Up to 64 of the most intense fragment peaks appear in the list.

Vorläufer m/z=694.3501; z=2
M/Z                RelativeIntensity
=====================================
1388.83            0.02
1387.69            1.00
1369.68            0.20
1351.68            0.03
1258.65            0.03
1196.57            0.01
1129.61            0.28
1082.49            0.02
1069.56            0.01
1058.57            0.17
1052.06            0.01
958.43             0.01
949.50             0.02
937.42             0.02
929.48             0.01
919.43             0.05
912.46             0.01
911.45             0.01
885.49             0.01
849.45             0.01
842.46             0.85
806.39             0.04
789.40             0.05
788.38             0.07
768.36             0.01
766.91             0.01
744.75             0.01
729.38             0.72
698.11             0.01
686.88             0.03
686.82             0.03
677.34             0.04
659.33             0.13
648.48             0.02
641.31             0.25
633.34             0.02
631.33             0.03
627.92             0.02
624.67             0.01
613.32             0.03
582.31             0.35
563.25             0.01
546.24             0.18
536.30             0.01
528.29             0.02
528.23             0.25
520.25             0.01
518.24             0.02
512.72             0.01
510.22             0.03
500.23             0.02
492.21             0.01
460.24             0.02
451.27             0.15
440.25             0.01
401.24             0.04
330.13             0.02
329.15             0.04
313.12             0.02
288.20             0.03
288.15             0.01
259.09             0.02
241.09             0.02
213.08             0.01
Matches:
  EEAK[Lactyl]LFM[Oxidation]YLR: very low
Neutral mass: 1386.686 Da
Ions assigned: 1387.69 precursor, 1129.61 y8, 1058.57 y7, 451.27 y3, 919.43 b7-H2O, 1258.65 y9, 288.20 y2, 937.42 b7, 1082.49 b8-H2O, 259.09 b2, 241.09 b2-H2O, 330.13 b3, 1196.57 b9-NH3

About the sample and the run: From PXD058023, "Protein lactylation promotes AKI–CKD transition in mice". Species: Mus musculus. Recorded for this sample: material: kidney. Proteins were cut into peptides with trypsin. The instrument was timsTOF Pro. Fragments with a clear isotope pattern were recalculated as singly charged ions.